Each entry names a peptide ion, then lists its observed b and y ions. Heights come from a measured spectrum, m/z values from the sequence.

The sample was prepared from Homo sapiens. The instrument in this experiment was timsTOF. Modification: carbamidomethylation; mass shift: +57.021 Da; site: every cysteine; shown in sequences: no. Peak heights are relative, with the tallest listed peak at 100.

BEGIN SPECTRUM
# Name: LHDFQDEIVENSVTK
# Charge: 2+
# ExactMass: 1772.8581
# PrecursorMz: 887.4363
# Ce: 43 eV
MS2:
251.150;80 b2
366.177;37 b3
434.261;51 y4
513.246;100 b4
548.304;23 y5
641.304;53 b5
677.346;51 y6
776.415;15 y7
885.374;72 b7
889.499;36 y8
998.458;8 b8
1133.568;60 y10
END SPECTRUM

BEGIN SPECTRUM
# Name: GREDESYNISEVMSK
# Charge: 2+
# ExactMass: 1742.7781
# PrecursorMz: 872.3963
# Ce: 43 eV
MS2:
365.185;77 y3
458.199;52 b4
464.254;23 y4
587.242;78 b5
593.296;100 y5
680.328;11 y6
793.412;11 y7
837.337;69 b7
951.380;31 b8
1064.464;100 b9
1151.496;39 b10
1280.539;43 b11
1379.607;28 b12
END SPECTRUM

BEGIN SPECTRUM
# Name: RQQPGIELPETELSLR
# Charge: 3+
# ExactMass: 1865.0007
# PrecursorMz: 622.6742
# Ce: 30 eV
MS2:
375.235;23 y3
405.217;29 b7 2+
413.226;30 b3
461.759;38 b8 2+
472.756;100 y8 2+
488.319;35 y4
567.300;39 b5
617.362;4 y5
680.384;14 b6
718.409;18 y6
727.398;29 y13 2+
809.426;52 b7
847.452;39 y7
922.510;8 b8
944.505;87 y8
1057.589;8 y9
1186.631;8 y10
END SPECTRUM

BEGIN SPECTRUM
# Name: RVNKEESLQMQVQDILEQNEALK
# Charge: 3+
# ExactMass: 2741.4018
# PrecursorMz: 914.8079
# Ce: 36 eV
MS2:
331.234;40 y3
370.220;89 b3
529.298;76 y9 2+
608.311;60 b10 2+
627.357;48 b5
672.340;70 b11 2+
702.378;47 y6
721.875;71 b12 2+
756.400;51 b6
764.404;58 y13 2+
785.904;72 b13 2+
831.421;31 y7
843.417;39 b14 2+
899.959;100 b15 2+
944.505;40 y8
956.516;25 b8
1021.023;86 b17 2+
1057.589;37 y9
1084.575;42 b9
1142.073;73 b19 2+
1172.616;33 y10
1215.615;48 b10
1298.655;12 b22 2+
1300.674;19 y11
1442.742;29 b12
END SPECTRUM

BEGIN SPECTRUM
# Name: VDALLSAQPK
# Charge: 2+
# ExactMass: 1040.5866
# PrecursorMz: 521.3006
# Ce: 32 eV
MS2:
215.103;70 b2
244.166;58 y2
286.140;77 b3
372.224;100 y3
399.224;70 b4
443.261;31 y4
530.293;82 y5
643.377;53 y6
756.461;68 y7
827.499;48 y8
942.525;45 y9
END SPECTRUM

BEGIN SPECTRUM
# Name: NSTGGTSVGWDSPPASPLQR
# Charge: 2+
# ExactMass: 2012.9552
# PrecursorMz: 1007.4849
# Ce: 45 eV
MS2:
513.314;54 y4
518.221;43 b6
600.346;100 y5
671.383;38 y6
704.321;68 b8
761.342;49 b9
768.436;79 y7
865.489;53 y8
947.422;38 b10
952.521;41 y9
1062.449;64 b11
1067.548;34 y10
1253.627;24 y11
1310.649;37 y12
1409.717;39 y13
END SPECTRUM

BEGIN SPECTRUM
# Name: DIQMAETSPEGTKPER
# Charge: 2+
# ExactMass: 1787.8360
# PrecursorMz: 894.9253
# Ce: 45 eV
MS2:
357.177;100 b3
401.214;31 y3
488.217;53 b4
529.309;39 y4
559.254;69 b5
687.378;83 y6
688.297;46 b6
789.345;31 b7
876.377;14 b8
913.474;73 y8
1000.506;61 y9
1101.553;89 y10
1230.596;21 y11
1260.541;37 b12
1301.633;8 y12
END SPECTRUM

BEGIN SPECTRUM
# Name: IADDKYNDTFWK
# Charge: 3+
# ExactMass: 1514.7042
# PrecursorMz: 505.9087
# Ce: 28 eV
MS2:
333.192;48 y2
480.261;47 y3
543.277;30 b5
551.272;20 y8 2+
581.308;33 y4
608.785;100 y9 2+
666.299;80 y10 2+
685.307;21 b11 2+
696.335;3 y5
701.817;64 y11 2+
810.378;89 y6
973.441;16 y7
1101.536;16 y8
1216.563;12 y9
END SPECTRUM

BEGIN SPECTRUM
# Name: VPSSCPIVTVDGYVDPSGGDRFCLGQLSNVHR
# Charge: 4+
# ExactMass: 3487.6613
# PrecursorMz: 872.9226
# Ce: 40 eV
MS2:
531.223;65 b5
612.321;18 y5
725.405;9 y6
741.360;14 b7
743.888;63 y12 2+
840.428;47 b8
858.423;73 y15 2+
910.485;57 y8
941.476;42 b9
950.466;61 y17 2+
1007.979;84 y18 2+
1040.544;24 b10
1057.513;37 y19 2+
1139.045;79 y20 2+
1167.556;67 y21 2+
1212.593;45 b12
1225.069;100 y22 2+
1375.656;76 b13
END SPECTRUM

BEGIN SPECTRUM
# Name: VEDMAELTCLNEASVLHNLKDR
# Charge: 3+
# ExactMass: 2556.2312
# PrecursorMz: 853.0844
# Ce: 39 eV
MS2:
344.145;76 b3
475.186;29 b4
546.223;46 b5
576.828;87 y10 2+
645.368;40 y5
675.265;66 b6
698.371;37 y12 2+
754.913;40 y13 2+
782.427;27 y6
788.349;31 b7
834.928;51 y14 2+
885.452;50 y15 2+
889.397;65 b8
895.511;52 y7
941.994;60 y16 2+
1006.515;79 y17 2+
1042.034;100 y18 2+
1081.611;29 y9
1107.554;42 y19 2+
1152.648;15 y10
1165.067;86 y20 2+
1229.589;44 y21 2+
END SPECTRUM

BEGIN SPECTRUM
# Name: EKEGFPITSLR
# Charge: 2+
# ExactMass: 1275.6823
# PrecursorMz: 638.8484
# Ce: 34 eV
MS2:
288.203;17 y2
375.235;15 y3
387.187;65 b3
444.209;15 b4
476.283;16 y4
589.367;24 y5
591.277;19 b5
686.420;100 y6
688.330;4 b6
833.488;26 y7
890.509;35 y8
1019.552;37 y9
1147.647;6 y10
END SPECTRUM

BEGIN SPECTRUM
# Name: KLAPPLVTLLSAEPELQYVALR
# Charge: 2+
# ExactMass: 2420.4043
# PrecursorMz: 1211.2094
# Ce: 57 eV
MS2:
410.276;65 b4
620.413;88 b6
719.481;100 b7
749.430;29 y6
820.529;92 b8
862.515;26 y7
933.613;40 b9
1046.697;10 b10
1088.610;45 y9
1204.766;59 b12
1217.652;24 y10
1333.809;30 b13
END SPECTRUM

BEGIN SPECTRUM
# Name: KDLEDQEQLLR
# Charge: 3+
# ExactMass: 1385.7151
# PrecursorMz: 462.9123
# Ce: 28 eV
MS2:
244.129;85 b2
288.203;52 y2
357.213;64 b3
401.287;85 y3
486.256;77 b4
529.346;100 y4
601.283;80 b5
658.388;42 y5
729.341;50 b6
786.447;13 y6
858.384;27 b7
END SPECTRUM

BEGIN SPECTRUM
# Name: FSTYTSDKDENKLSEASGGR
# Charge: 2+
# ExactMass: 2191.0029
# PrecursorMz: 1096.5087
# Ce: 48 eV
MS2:
663.306;100 y7
776.390;38 y8
802.325;24 b7
904.485;63 y9
1045.447;67 b9
1147.570;57 y11
END SPECTRUM